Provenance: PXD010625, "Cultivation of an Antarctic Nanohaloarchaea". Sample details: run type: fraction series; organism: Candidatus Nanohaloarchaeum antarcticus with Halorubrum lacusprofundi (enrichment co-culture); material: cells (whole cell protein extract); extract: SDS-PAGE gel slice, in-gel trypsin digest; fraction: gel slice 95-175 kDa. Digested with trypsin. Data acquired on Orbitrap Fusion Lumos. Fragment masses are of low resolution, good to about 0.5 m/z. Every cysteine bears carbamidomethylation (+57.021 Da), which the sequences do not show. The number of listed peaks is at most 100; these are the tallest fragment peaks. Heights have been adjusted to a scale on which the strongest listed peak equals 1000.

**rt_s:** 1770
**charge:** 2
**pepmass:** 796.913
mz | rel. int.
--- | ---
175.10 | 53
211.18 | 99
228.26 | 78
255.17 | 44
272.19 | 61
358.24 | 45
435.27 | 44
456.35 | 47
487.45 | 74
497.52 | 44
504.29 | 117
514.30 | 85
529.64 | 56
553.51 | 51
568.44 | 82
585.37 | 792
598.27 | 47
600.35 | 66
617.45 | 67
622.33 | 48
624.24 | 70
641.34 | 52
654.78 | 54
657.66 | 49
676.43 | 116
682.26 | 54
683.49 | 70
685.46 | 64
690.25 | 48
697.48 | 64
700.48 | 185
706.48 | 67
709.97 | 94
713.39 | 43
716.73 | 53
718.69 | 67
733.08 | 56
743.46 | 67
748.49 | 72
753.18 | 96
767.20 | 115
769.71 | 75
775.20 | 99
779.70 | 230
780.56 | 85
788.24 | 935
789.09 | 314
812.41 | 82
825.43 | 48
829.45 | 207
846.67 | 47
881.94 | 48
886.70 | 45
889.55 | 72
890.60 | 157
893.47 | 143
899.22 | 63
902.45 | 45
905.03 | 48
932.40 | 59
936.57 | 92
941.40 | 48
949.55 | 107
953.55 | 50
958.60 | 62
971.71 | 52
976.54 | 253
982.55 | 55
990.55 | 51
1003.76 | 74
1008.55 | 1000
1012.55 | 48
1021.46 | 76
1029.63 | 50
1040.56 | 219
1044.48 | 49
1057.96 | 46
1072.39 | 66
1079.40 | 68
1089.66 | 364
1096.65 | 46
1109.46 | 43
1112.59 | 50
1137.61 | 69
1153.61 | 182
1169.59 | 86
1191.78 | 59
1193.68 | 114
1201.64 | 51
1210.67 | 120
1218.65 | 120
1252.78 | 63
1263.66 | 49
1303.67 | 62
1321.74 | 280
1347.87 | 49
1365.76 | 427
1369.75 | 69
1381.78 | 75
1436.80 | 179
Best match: ARFELFEDAGGKPR (prob. 99%)
Theoretical neutral mass: 1591.8107 Da
Share of listed intensity explained: 53%
Bond coverage: 11 of 13
Measured neutral mass: 1591.811 Da
Peak identities:
175.10	y1
211.18	b2-NH3
228.26	b2
255.17	y2-NH3
272.19	y2
358.24	b3-NH3
504.29	b4
514.30	y5
568.44	y6-NH3
585.37	y6
600.35	b5-NH3
617.45	b5
700.48	y7
709.97	b13 2+
788.24	parent-H2O 2+
812.41	y8-NH3
829.45	y8
893.47	b7
958.60	y9-H2O
976.54	y9
990.55	b8-H2O
1008.55	b8
1089.66	y10
1193.68	b11
1201.64	y11-NH3
1218.65	y11
1303.67	b12-H2O
1321.74	b12
1365.76	y12